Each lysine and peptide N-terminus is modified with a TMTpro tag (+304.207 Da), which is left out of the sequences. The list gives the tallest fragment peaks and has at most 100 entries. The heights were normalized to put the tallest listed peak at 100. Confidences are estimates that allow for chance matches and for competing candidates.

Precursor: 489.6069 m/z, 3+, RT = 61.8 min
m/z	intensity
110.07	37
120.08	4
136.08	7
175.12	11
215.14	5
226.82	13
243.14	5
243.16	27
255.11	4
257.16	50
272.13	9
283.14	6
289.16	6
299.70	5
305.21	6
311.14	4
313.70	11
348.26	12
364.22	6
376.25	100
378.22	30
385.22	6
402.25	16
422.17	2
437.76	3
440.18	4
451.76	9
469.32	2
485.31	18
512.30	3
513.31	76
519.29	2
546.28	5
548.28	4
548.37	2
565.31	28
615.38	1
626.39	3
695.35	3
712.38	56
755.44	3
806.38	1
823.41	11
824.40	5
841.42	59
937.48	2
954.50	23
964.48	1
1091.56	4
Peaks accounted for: 175.12 [y1] | 289.16 [y2] | 402.25 [y3] | 565.31 [y4] | 712.38 [y5] | 841.42 [y6] | 954.50 [y7] | 1091.56 [y8] | 546.28 [y8++] | 376.25 [b1] | 513.31 [b2] | 257.16 [b2++] | 626.39 [b3] | 313.70 [b3++] | 755.44 [b4] | 378.22 [b4++] | 451.76 [b5++] | 272.13 [y2-NH3] | 385.22 [y3-NH3] | 548.28 [y4-NH3] | 695.35 [y5-NH3] | 823.41 [y6-H2O] | 937.48 [y7-NH3] | 348.26 [a1] | 485.31 [a2] | 215.14 [LE-CO internal] | 243.14 [LE internal] | 283.14 [FY-CO internal] | 311.14 [FY internal] | 422.17 [EFY-H2O internal] | 440.18 [EFY internal] | 110.07 [immonium H] | 120.08 [immonium F] | 136.08 [immonium Y] | 305.21 [intact tag]
Peptide call: AHLEFYLNR (confidence 0.99)
Modifications: only the fixed ones
Elemental formula: C62[13C]7H104N16[15N]2O17
Theoretical neutral mass: 1465.8002 Da
Matched intensity: 90%
Bond coverage: 8 of 8
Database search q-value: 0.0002
Protein match: TPM domain-containing protein (Bd1209, Q6MNN5)
Residues: 115-123
Taxon: Bdellovibrio bacteriovorus
Observed mass: 1465.799 Da
Residues whose order the peaks leave open: none

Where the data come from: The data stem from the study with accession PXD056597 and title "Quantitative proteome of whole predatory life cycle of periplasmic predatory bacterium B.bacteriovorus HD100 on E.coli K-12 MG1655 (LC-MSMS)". This sample is of Bdellovibrio bacteriovorus HD100 origin. The sample: strain: HD100 and K-12 MG1655; material: cell pellet; genotype: wild type; medium: Ca/HEPES buffer. The digest was prepared with trypsin. The experiment used Orbitrap Fusion Lumos as its mass spectrometer.